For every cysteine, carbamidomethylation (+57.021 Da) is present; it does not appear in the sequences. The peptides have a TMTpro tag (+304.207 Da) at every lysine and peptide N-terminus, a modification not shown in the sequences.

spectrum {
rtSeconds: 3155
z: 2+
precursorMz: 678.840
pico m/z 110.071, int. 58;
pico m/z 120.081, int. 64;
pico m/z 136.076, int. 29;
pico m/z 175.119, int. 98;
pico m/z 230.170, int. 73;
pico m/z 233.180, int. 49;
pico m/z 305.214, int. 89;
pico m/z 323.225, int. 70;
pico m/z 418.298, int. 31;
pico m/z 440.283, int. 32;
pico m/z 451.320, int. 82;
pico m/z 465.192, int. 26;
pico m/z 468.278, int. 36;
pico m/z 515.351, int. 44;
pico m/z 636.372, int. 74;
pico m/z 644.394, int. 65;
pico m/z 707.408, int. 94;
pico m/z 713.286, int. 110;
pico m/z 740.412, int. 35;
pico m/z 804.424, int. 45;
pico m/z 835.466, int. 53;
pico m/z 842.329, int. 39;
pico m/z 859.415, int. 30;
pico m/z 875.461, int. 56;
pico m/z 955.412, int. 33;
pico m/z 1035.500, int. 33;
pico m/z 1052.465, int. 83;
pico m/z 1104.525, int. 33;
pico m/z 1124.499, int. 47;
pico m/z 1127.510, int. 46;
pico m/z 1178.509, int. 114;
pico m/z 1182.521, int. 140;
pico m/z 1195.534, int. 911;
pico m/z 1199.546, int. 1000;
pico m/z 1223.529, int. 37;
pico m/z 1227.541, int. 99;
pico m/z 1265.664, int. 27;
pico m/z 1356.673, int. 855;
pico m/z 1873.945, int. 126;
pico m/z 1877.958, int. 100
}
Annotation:
mz,ion
175.119,y1 +R
713.286,y5
842.329,y6 +E
955.412,y7 +L
515.351,b2 +PL
644.394,b3 +E
804.424,b4 +C
875.461,b5 +A
1035.500,b6 +C
465.192,y3-NH3
1356.673,prec
120.081,F immonium
305.214,intact tag
Peptide: PLECACFR
Confidence: 0.90
Not ruled out: none close
Mods: only the fixed ones; Chemical formula: C52[13C]7H94N14[15N]2O16S2; Calculated monoisotopic mass: 1355.6651 Da; Bonds covered: 7 of 7; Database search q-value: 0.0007; From protein: Ras-related GTP-binding protein A (Rraga, Q63486); Protein positions: 154-161; Organism: Rattus norvegicus; Stretches of unproven order: none

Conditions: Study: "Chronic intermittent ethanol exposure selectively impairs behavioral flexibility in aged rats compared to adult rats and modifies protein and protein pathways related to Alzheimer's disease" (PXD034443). The specimen is from Rattus norvegicus. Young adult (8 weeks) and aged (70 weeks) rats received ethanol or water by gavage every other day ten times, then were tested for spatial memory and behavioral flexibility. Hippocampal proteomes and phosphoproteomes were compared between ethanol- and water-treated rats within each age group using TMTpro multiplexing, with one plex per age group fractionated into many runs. Recorded for this sample: material: hippocampus; time: aged (70 weeks old at start); tmt mix: ethanol gavage and water gavage rats; fraction: 2. Protease for the digest: trypsin. Recorded on Q Exactive HF.